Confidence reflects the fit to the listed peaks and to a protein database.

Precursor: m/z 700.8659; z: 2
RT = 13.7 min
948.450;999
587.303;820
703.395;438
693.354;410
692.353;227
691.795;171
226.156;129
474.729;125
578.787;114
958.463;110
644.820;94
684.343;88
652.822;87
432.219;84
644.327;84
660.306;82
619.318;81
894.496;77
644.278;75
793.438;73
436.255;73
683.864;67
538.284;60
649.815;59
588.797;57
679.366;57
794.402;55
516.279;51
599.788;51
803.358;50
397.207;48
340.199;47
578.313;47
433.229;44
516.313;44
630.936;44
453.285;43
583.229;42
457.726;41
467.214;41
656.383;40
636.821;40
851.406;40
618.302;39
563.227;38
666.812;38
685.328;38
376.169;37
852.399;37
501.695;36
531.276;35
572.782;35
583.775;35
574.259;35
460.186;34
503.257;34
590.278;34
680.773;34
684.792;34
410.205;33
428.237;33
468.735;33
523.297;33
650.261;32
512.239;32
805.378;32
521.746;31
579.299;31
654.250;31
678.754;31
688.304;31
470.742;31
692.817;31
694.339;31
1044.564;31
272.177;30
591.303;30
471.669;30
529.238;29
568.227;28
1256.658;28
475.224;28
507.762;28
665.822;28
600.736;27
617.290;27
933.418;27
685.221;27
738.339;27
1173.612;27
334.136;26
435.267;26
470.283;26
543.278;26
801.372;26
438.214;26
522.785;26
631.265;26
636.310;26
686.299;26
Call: LNPKPGGSFAGNNK - 90%
Chemical formula: C61H97N19O19; Precursor error: -2.5 ppm; Matched intensity: 38%; Bond coverage: 6 of 13; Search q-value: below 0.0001; Neutral mass: 1399.717 Da; Residues whose order the peaks leave open: P3-K4, G6-F9, G11-K14
Fragment ions:
m/z 340.199: internal NPK
m/z 432.219: y_4
m/z 435.267: b_4-H2O
m/z 436.255: b_4-NH3
m/z 453.285: b_4
m/z 474.729: y_10 2+
m/z 503.257: y_5
m/z 578.787: y_12-NH3 2+
m/z 587.303: y_12 2+
m/z 644.327: y_13 2+
m/z 692.353: parent-NH3 2+
m/z 851.406: y_9
m/z 948.450: y_10
m/z 1173.612: y_12

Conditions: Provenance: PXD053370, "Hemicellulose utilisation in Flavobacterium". Organism: Flavobacterium sp. F52. Proteolysis was carried out with trypsin. Note that the instrument was Orbitrap Fusion.